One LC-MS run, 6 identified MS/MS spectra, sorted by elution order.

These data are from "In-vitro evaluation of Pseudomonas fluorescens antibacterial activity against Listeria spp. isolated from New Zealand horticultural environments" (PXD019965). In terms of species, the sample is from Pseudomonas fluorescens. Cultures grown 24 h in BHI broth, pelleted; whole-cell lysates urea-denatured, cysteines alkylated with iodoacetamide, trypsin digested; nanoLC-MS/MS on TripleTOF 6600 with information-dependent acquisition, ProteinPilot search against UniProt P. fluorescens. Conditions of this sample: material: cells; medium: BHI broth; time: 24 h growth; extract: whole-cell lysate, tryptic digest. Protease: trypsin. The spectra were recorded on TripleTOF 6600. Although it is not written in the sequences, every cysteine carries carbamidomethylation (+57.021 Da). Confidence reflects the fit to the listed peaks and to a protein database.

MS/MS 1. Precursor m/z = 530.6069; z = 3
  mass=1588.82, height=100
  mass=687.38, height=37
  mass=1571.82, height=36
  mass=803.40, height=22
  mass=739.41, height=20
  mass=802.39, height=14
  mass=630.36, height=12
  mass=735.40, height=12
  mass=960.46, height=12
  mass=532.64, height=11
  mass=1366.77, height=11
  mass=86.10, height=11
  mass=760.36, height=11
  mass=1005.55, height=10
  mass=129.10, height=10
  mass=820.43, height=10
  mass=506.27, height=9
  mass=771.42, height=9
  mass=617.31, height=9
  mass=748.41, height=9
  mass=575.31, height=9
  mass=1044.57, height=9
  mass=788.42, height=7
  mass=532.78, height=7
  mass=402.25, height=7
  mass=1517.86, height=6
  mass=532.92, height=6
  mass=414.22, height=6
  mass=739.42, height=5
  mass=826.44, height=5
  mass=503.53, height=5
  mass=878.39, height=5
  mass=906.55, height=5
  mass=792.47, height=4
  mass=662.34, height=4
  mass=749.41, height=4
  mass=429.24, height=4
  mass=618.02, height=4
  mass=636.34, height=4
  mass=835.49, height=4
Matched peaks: 402.25 = y(3), 630.36 = y(5), 687.38 = y(6), 788.42 = y(7), 617.31 = b(5), 802.39 = b(7), 960.46 = b(9), 86.10 = imm L/I
Peptide call: LRESMANTGVEVQR
Confidence: 0.90
Modified residues: none; Elemental formula: C64H112N22O23S; Theoretical neutral mass: 1588.7991 Da; Explained intensity: 23%; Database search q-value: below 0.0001; Neutral mass: 1588.799 Da

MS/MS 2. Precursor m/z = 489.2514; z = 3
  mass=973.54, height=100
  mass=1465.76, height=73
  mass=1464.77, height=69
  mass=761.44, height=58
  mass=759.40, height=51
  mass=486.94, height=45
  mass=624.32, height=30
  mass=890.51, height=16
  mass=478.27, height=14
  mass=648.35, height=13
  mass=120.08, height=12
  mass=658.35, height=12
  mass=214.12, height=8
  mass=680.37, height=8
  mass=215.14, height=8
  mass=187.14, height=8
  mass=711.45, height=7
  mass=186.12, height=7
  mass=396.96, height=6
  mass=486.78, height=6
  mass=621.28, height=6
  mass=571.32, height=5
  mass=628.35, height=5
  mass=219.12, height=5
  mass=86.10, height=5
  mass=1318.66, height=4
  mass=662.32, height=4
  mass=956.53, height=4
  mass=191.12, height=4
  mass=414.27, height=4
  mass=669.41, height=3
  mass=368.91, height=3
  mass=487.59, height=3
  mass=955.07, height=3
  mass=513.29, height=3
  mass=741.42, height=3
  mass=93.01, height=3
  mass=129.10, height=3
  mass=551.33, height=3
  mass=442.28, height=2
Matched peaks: 414.27 = y(4), 551.33 = y(5), 680.37 = y(6), 890.51 = y(8), 624.32 = y(12)++, 1318.66 = y(13), 219.12 = b(2), 129.10 = y(1)-H2O, 191.12 = a(2), 86.10 = imm L/I, 120.08 = imm F
Peptide call: FAGGENPIEHPAVK
Confidence: 0.90
Modified residues: none; Elemental formula: C66H100N18O20; Theoretical neutral mass: 1464.7361 Da; Explained intensity: 15%; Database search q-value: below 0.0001; Neutral mass: 1464.732 Da

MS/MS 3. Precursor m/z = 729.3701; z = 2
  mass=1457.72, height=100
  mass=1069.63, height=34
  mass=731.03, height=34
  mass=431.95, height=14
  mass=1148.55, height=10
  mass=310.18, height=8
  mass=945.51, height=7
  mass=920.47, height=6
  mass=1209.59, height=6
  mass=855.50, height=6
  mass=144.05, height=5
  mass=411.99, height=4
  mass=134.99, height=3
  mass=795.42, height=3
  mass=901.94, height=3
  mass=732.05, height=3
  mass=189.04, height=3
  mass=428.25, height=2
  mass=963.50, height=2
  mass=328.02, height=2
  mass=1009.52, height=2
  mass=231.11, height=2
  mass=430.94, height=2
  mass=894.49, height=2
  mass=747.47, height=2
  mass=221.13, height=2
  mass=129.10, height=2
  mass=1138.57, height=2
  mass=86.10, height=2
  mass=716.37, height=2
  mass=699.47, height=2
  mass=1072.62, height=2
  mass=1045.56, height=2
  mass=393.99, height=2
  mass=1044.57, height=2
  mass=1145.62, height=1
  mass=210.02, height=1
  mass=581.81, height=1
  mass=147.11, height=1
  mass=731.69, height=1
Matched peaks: 147.11 = y(1), 310.18 = y(2), 795.42 = y(6), 894.49 = y(7), 1009.52 = y(8), 1138.57 = y(9), 1209.59 = y(10), 1148.55 = b(10), 231.11 = b(2)-H2O, 221.13 = a(2), 1457.72 = prec, 86.10 = imm L/I
Peptide call: FTAEDVKEIDYK
Confidence: 0.90
Modified residues: none; Elemental formula: C66H100N14O23; Theoretical neutral mass: 1456.7086 Da; Explained intensity: 48%; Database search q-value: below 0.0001; Neutral mass: 1456.726 Da

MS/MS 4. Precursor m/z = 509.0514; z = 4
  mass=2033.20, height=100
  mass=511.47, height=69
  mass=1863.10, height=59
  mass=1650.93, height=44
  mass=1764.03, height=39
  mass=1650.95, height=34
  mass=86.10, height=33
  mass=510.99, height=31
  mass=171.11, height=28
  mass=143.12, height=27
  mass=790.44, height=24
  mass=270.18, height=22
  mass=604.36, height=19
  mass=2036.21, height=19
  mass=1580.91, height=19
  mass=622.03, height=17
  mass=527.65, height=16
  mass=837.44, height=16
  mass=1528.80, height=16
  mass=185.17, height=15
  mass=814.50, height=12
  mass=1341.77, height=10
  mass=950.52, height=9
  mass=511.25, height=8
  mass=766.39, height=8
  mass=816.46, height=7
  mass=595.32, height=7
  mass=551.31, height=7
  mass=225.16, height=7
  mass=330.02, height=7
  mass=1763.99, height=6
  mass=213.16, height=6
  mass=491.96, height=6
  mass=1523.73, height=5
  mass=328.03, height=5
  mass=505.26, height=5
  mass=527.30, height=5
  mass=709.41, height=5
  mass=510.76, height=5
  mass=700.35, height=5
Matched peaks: 604.36 = y(6), 814.50 = y(8), 790.44 = y(16)++, 527.30 = y(16)+++, 1650.93 = y(17), 1764.03 = y(18), 1863.10 = y(19), 171.11 = b(2), 270.18 = b(3), 143.12 = a(2), 86.10 = imm L/I
Peptide call: GIVLAGGSGTRLHPITLGVSK
Confidence: 0.90
Modified residues: none; Elemental formula: C90H157N27O26; Theoretical neutral mass: 2032.1793 Da; Explained intensity: 40%; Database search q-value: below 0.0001; Neutral mass: 2032.176 Da

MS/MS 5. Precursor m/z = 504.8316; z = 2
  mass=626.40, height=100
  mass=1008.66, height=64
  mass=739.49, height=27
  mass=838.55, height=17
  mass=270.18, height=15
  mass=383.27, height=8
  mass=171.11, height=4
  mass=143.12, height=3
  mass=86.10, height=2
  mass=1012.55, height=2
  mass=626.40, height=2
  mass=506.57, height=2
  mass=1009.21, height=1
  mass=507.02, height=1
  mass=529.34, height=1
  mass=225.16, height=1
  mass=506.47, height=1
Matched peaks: 529.34 = y(5), 626.40 = y(6), 739.49 = y(7), 838.55 = y(8), 171.11 = b(2), 270.18 = b(3), 383.27 = b(4), 143.12 = a(2), 1008.66 = prec, 86.10 = imm L/I
Peptide call: GIVLPLGAIR
Confidence: 0.90
Modified residues: none; Elemental formula: C47H85N13O11; Theoretical neutral mass: 1007.6492 Da; Explained intensity: 96%; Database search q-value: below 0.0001; Neutral mass: 1007.649 Da

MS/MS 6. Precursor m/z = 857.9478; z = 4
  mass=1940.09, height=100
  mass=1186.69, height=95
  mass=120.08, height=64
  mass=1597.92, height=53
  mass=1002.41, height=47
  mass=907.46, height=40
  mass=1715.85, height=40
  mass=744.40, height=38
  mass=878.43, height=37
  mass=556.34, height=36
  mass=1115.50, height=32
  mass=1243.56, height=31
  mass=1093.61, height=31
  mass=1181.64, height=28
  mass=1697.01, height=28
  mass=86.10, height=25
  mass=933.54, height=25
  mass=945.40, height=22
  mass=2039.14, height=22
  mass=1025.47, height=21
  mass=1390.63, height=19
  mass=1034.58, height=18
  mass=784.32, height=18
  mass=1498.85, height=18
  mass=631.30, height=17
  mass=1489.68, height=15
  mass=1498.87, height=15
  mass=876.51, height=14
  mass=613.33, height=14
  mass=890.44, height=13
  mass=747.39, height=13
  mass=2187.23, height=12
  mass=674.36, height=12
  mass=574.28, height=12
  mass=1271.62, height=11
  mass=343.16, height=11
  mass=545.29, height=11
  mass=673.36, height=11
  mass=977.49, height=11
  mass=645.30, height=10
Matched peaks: 556.34 = y(5), 1186.69 = y(10), 1498.87 = y(14), 1597.92 = y(15), 1697.01 = y(16), 1940.09 = y(18), 2039.14 = y(19), 1093.61 = y(20)++, 945.40 = b(9), 1002.41 = b(10), 1115.50 = b(11), 1243.56 = b(12), 1390.63 = b(13), 1489.68 = b(14), 343.16 = int. VNE, 86.10 = imm L/I, 120.08 = imm F
Peptide call: FAPADEGQEGLQFVNEVVGGVVPKEYIPAIQK
Confidence: 0.90
Modified residues: none; Elemental formula: C157H242N38O48; Theoretical neutral mass: 3427.7664 Da; Explained intensity: 59%; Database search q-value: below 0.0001; Neutral mass: 3427.762 Da